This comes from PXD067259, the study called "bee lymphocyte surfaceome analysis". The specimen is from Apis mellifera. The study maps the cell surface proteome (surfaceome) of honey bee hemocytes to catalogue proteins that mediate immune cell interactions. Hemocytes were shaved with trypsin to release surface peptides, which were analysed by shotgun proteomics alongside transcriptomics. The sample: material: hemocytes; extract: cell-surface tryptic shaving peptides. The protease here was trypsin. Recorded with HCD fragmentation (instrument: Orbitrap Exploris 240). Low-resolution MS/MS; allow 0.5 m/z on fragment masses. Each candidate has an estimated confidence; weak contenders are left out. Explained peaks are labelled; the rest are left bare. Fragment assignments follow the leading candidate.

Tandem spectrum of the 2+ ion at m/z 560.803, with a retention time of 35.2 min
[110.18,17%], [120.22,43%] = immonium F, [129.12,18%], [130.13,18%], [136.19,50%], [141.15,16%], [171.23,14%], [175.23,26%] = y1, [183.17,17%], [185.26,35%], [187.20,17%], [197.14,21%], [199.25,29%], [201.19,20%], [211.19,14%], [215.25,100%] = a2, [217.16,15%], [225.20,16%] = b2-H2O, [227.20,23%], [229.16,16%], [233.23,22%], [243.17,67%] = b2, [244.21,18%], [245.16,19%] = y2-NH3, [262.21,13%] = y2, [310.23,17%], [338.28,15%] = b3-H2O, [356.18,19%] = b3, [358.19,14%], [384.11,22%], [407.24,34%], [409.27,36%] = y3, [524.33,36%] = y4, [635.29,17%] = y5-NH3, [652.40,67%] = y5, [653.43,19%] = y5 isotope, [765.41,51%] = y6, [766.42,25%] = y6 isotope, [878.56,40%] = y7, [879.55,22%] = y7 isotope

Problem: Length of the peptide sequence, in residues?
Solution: Residues: 9.

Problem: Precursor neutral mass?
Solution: 1119.591 Da, where the mass equals 2 times (m/z − 1.00728).

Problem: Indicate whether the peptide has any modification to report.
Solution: No modifications to list.

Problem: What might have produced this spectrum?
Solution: ELLLQDFSR, 99%

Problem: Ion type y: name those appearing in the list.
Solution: y1, y2, y3, y4, y5, y6 and y7.